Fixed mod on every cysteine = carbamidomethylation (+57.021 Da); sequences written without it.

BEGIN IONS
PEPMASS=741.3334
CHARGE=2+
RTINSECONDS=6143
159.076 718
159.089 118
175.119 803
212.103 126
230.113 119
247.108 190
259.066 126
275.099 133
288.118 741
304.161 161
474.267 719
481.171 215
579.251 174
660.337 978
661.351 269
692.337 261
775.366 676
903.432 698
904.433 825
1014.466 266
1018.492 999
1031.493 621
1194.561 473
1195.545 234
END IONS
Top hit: SAEYQQDWGLER, probability 0.99
Modifications: none
Molecular formula: C64H92N18O23
Mass error: -4.1 ppm
Bond coverage: 9 of 11
Precursor neutral mass: 1480.652 Da
Peak annotations:
| m/z | ion |
|---|---|
| 159.076 | b2 |
| 159.089 | imm W |
| 175.119 | y1 |
| 288.118 | b3 |
| 304.161 | y2 |
| 474.267 | y4 |
| 660.337 | y5 |
| 775.366 | y6 |
| 903.432 | y7 |
| 1014.466 | y8-NH3 |
| 1031.493 | y8 |
| 1194.561 | y9 |

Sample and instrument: The sample was obtained from Pseudomonas aeruginosa PAO1. The enzyme used for digestion was trypsin. The data come from Q Exactive.